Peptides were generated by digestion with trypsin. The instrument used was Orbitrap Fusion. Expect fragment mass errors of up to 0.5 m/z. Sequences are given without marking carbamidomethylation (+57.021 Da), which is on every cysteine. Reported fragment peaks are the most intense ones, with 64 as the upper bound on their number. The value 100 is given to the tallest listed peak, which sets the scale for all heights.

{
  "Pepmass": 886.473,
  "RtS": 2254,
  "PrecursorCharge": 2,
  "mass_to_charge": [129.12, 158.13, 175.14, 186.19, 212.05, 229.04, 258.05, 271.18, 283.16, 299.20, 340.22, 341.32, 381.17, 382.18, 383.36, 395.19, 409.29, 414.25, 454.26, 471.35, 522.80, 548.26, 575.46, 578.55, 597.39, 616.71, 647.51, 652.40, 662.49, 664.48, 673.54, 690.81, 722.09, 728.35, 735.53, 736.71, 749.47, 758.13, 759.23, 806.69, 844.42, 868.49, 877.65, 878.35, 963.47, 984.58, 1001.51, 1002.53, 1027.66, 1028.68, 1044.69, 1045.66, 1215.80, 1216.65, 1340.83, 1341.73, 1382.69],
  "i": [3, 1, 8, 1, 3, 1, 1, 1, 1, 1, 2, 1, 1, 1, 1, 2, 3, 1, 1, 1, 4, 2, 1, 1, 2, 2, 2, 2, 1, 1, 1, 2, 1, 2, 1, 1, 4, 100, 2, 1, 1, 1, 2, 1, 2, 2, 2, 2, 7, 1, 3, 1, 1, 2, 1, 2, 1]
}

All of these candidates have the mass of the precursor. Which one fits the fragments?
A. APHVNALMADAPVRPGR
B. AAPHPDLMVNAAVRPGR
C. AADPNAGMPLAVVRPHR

C (AADPNAGMPLAVVRPHR). b and y ions matched in the spectrum: 2 for A, 2 for B and 11 for C.

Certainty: 99%
Assignments: y14++ 758.13, y1 175.14, y9-NH3 1027.66, y9++ 522.80, y9 1044.69, y3 409.29, b8 728.35, y4-NH3 548.26, y9 isotope 1045.66, y9-NH3 isotope 1028.68